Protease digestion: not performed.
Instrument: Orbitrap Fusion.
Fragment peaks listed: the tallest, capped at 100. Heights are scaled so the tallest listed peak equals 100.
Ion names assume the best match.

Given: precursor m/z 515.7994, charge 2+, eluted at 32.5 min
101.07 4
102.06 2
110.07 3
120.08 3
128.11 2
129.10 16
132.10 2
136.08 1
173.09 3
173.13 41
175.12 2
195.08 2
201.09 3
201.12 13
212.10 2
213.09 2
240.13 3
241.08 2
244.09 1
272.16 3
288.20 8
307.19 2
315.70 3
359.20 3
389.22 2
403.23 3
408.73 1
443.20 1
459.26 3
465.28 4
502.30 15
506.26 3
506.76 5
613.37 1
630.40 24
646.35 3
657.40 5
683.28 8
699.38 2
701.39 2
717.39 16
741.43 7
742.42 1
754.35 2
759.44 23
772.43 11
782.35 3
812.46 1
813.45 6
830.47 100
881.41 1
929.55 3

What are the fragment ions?
102.06 = E immonium | 132.10 = y1 | 173.09 = AE-28 internal | 173.13 = a2 | 201.09 = AE internal | 201.12 = b2 | 272.16 = b3 | 288.20 = y2 | 307.19 = y5-17^2+ | 315.70 = y5^2+ | 403.23 = y3 | 465.28 = y8^2+ | 502.30 = y4 | 613.37 = y5-17 | 630.40 = y5 | 741.43 = y6-18 | 742.42 = y6-17 | 759.44 = y6 | 812.46 = y7-18 | 813.45 = y7-17 | 830.47 = y7 | 929.55 = y8

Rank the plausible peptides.
TVAEKVDRL [confident, 99%]

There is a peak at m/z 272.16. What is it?
The peak at m/z 272.16 is assigned to b3, which represents the first 3 residues (TVA), charge 1+.

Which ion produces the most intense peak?
The ion observed at m/z 830.47 is y7. It represents the last 7 residues (AEKVDRL), charge 1+.

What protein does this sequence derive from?
Calcium channel flower homolog (CACFD1, Q9UGQ2), residues 88 to 96.